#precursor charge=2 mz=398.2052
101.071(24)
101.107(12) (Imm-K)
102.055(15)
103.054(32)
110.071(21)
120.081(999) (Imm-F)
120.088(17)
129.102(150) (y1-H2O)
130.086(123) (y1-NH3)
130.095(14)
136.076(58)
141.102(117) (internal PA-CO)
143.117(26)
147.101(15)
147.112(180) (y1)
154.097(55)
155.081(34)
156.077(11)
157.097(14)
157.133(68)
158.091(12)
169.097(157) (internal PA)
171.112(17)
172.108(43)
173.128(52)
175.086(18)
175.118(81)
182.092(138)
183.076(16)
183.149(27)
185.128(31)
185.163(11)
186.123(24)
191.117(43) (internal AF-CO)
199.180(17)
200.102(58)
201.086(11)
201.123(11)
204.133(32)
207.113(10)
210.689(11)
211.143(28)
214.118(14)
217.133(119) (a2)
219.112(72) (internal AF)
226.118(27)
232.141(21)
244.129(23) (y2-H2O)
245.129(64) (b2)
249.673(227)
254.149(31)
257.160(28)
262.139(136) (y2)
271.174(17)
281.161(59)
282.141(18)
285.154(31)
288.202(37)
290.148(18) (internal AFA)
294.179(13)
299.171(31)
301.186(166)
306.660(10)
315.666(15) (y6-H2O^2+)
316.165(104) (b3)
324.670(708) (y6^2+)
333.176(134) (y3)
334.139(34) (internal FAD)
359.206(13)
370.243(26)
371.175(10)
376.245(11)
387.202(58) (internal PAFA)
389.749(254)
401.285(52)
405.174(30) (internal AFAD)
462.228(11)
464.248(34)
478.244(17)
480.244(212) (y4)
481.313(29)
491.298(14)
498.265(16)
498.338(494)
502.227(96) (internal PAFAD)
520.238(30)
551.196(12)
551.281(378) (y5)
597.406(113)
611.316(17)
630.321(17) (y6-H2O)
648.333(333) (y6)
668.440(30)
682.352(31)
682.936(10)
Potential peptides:
1. FPAFADK - very high, 99%
Mods: none | Chemical formula: C39H54N8O10 | Bond coverage: 6 of 6 | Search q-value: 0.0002 | Protein's organism: Marchantia polymorpha | Residues whose order the peaks leave open: none
Likely interfering peptide: QAVPLLR [z=2] - y1 175.12, b2 200.10, y2 288.20, b3 299.17, y3 401.29, y4 498.34, y5 597.41, y6 668.44

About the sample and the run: Material from Marchantia polymorpha was analysed. Digested with trypsin. Spectra from Q Exactive Plus, fragmentation method HCD.